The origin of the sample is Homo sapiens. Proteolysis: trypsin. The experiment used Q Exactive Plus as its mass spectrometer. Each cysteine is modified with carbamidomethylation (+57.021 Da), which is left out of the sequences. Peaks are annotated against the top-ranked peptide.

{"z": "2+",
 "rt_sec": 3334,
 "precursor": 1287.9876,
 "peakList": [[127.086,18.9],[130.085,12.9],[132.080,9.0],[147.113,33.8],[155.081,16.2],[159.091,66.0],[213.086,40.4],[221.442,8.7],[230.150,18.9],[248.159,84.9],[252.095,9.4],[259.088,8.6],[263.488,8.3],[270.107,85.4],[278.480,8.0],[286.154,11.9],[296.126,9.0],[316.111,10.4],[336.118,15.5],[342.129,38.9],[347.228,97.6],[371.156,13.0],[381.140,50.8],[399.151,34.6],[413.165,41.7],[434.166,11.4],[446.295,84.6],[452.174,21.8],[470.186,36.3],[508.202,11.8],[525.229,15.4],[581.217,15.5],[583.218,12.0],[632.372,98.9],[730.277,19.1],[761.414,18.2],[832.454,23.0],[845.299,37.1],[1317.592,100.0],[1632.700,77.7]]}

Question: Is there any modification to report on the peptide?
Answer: Reportable modification: yes; phosphorylation on S13.

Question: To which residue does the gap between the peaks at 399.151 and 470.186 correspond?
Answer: That is a gap of 71.035, so it matches alanine (A) (residue mass 71.037).

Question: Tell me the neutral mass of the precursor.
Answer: It is 2573.961 Da, since (m/z − 1.00728) × 2 gives that value.

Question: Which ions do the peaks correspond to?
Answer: a(2) (127.086); y(1)-NH3 (130.085); y(1) (147.113); b(2) (155.081); W immonium (159.091); PD internal (213.086); y(2)-H2O (230.150); y(2) (248.159); b(3)-H2O (252.095); b(3) (270.107); WV internal (286.154); DEA internal (316.111); PDE internal (342.129); y(3) (347.228); a(4) (371.156); b(4)-H2O (381.140); b(4) (399.151); PDEA internal (413.165); y(4) (446.295); b(5)-H2O (452.174); b(5) (470.186); b(6)-H2O (583.218); y(5) (632.372); b(7) (730.277); y(6) (761.414); y(7) (832.454); b(8) (845.299); y(12)-H3PO4 (1317.592); y(15)-H3PO4 (1632.700)

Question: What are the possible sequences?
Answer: GPDEAMEDGEEGS[+79.9663]DDEAEWVVTK (almost certain, 99%)

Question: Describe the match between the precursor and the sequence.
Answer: Error in ppm: -0.9 (calculated m/z 1287.9887).

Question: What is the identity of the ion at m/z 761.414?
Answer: Peak m/z 761.414 -> y(6): the last 6 residues (EWVVTK), charge 1+.

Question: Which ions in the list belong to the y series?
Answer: y1, y2, y3, y4, y5, y6 and y7.

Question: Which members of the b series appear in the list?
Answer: b2, b3, b4, b5, b7 and b8.